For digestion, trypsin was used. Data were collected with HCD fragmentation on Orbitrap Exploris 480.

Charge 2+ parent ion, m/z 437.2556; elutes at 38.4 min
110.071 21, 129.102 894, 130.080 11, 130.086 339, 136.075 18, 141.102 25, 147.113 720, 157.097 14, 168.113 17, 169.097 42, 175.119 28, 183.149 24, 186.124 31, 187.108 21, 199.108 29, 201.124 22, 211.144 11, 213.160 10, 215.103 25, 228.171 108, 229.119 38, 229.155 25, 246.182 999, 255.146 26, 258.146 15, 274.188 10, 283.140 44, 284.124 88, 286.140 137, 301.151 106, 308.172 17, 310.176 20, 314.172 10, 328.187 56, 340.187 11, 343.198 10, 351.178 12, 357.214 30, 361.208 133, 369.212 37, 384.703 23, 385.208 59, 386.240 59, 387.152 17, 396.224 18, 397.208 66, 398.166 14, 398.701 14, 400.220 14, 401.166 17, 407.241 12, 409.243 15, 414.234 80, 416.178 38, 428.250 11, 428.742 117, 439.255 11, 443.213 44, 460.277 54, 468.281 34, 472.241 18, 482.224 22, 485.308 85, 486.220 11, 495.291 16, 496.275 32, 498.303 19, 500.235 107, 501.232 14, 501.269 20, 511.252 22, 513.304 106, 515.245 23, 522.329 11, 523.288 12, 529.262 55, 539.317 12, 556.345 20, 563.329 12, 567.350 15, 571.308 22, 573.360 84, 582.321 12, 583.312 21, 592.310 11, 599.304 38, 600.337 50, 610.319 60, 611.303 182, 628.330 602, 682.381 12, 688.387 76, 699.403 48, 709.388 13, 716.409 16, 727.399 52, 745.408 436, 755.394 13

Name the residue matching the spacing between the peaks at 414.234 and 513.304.
gap=99.070; residue=valine (V); residue mass=99.068

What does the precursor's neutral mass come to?
Neutral mass: 872.497 Da; formula: (m/z − 1.00728) × 2.

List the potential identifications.
KGDLVDVK, secure, 99%

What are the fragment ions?
147.113 (y1), 246.182 (y2), 361.208 (y3), 460.277 (y4), 573.360 (y5), 688.387 (y6), 745.408 (y7), 186.124 (b2), 301.151 (b3), 414.234 (b4), 513.304 (b5), 628.330 (b6), 727.399 (b7), 129.102 (y1-18), 130.086 (y1-17), 228.171 (y2-18), 229.155 (y2-17), 343.198 (y3-18), 168.113 (b2-18), 169.097 (b2-17), 283.140 (b3-18), 284.124 (b3-17), 396.224 (b4-18), 397.208 (b4-17), 199.108 (b4-17(2+)), 495.291 (b5-18), 496.275 (b5-17), 610.319 (b6-18), 611.303 (b6-17), 709.388 (b7-18), 386.240 (a4), 485.308 (a5), 600.337 (a6), 699.403 (a7), 428.250 (precursor-18(2+)), 428.742 (precursor-17(2+)), 187.108 (int VD-28), 201.124 (int DL-28), 213.160 (int LV), 215.103 (int VD), 229.119 (int DL), 286.140 (int GDL), 314.172 (int VDV), 328.187 (int DLV), 385.208 (int GDLV), 443.213 (int DLVD)

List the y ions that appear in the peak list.
y1, y2, y3, y4, y5, y6 and y7.